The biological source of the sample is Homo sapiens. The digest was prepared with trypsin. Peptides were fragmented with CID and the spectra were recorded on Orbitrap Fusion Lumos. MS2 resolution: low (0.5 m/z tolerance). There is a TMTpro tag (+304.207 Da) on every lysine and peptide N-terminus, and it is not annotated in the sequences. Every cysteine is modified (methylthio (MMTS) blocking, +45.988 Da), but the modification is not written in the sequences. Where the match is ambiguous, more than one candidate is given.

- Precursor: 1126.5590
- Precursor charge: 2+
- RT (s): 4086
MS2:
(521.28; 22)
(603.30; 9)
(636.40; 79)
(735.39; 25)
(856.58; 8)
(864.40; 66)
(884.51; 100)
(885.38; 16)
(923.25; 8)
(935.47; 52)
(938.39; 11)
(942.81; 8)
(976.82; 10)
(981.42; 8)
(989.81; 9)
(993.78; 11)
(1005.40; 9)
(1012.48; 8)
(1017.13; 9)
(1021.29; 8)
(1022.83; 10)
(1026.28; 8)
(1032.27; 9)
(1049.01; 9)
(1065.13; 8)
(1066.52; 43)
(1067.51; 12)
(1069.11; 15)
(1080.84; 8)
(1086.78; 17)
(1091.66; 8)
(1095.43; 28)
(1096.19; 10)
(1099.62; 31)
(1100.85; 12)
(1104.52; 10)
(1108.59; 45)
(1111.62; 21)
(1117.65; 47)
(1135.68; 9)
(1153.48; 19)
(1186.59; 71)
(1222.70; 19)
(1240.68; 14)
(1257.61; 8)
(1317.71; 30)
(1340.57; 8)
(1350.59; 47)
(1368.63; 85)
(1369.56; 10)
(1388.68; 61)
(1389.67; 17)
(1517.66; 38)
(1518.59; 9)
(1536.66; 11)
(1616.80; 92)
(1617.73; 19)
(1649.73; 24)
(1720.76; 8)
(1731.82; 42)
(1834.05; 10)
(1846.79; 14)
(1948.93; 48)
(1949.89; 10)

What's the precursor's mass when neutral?
2251.103 Da, found by subtracting 1.00728 from the m/z and multiplying the difference by 2.

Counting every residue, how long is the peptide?
Peptide length = 18 residues.

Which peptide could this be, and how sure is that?
TDDVEAMSSQPALALDER
Match probability: 0.99

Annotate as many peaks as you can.
521.28 [b2], 603.30 [y5], 636.40 [b3], 735.39 [b4], 864.40 [b5], 884.51 [y8], 885.38 [y8 13C], 935.47 [b6], 1012.48 [y9], 1066.52 [b7], 1067.51 [b7 13C], 1099.62 [y10], 1117.65 [prec-H2O^2], 1153.48 [b8], 1186.59 [y11], 1240.68 [b9], 1317.71 [y12], 1340.57 [a10], 1350.59 [b10-H2O], 1368.63 [b10], 1369.56 [b10 13C], 1388.68 [y13], 1389.67 [y13 13C], 1517.66 [y14], 1518.59 [y14 13C], 1536.66 [b12], 1616.80 [y15], 1617.73 [y15 13C], 1649.73 [b13], 1720.76 [b14], 1731.82 [y16], 1834.05 [b15], 1846.79 [y17], 1948.93 [b16], 1949.89 [b16 13C]

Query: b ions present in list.
b2, b3, b4, b5, b6, b7, b8, b9, b10, b12, b13, b14, b15 and b16.

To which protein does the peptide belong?
Microtubule-associated protein 1B (MAP1B, P46821), residues 1478 to 1495.